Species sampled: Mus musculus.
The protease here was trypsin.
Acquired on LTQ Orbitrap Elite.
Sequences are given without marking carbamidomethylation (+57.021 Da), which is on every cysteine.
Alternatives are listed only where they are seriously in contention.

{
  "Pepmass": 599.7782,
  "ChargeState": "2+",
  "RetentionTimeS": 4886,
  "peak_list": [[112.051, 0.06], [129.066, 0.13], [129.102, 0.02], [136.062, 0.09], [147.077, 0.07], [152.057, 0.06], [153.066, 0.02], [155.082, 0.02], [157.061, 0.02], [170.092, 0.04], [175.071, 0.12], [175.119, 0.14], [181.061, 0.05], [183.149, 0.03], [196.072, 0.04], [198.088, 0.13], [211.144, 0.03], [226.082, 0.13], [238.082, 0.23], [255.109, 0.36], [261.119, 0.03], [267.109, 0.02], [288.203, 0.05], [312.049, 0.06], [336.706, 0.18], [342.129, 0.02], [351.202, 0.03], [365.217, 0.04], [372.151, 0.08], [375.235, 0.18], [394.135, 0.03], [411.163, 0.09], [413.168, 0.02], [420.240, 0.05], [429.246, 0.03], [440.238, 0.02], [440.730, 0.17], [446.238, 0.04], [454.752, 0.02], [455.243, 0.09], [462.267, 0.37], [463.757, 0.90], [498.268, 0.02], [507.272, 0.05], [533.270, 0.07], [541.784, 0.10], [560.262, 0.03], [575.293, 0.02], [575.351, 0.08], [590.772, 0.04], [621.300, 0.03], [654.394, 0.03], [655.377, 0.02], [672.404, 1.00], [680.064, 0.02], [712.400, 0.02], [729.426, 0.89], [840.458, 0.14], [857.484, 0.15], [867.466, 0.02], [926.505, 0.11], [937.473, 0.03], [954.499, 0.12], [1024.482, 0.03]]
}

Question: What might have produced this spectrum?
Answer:
- SSS[Phospho]QGPLSSIR (secure)

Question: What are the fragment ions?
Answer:
672.404 → y6
463.757 → y9-H3PO4²⁺
729.426 → y7
462.267 → y4
336.706 → y6²⁺
375.235 → y3
857.484 → y8
840.458 → y8-NH3
175.119 → y1
175.071 → b2
926.505 → y9-H3PO4
575.351 → y5
372.151 → b4-H3PO4
147.077 → a2
507.272 → y10-H3PO4²⁺
288.203 → y2
420.240 → y8-H2O²⁺
365.217 → y7²⁺
590.772 → precursor-H2O²⁺
211.144 → internal PL
654.394 → y6-H2O
1024.482 → y9
183.149 → internal PL-CO
429.246 → y8²⁺
655.377 → y6-NH3
155.082 → internal GP
157.061 → b2-H2O
712.400 → y7-NH3

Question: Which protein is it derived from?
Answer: SH3 domain-containing protein 19 (Sh3d19, A0A571BEF4), residues 49 to 59.